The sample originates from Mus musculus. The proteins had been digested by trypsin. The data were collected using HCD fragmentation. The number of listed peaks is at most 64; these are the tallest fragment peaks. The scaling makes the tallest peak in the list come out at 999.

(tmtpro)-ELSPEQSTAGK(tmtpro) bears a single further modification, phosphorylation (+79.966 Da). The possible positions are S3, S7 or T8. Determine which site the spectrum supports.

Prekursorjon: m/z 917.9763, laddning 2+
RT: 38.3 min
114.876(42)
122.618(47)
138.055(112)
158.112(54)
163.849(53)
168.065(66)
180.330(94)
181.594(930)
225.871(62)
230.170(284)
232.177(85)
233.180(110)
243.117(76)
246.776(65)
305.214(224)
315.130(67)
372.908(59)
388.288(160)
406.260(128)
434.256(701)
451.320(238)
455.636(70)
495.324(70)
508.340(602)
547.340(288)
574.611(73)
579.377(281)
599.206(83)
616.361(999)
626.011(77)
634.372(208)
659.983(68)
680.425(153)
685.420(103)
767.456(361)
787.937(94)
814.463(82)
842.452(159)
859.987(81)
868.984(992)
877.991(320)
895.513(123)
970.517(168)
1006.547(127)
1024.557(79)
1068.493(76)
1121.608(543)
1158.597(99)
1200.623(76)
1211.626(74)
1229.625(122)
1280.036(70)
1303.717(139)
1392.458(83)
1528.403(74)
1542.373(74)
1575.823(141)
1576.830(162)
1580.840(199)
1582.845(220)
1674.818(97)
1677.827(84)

The site is S3: (tmtpro)-ELS(ph)PEQSTAGK(tmtpro). y_5+ at 767.456, y_6+ at 895.513 and y_8+ at 1121.608 can be matched with the modification on S3, but not with it on S7. The ion evidence from y_4+ at 680.425, y_5+ at 767.456 and y_8+ at 1121.608 matches a modified S3 and not a modification on T8.

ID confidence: high
What each peak is: b_3-H3PO4+ at 616.36 | parent-H3PO4++ at 868.98 | b_1+ at 434.26 | y_2+ at 508.34 | y_8+ at 1121.61 | y_5+ at 767.46 | b_2+ at 547.34 | y_3+ at 579.38 | y_1+ at 451.32 | whole tag at 305.21 | b_6-H3PO4+ at 970.52 | b_5-H3PO4+ at 842.45 | y_4+ at 680.43 | y_10-H3PO4+ at 1303.72 | a_1+ at 406.26 | y_7-H2O+ at 1006.55 | y_6+ at 895.51 | b_9-H3PO4+ at 1229.63 | b_8-H3PO4+ at 1158.60 | y_7+ at 1024.56 | b_6+ at 1068.49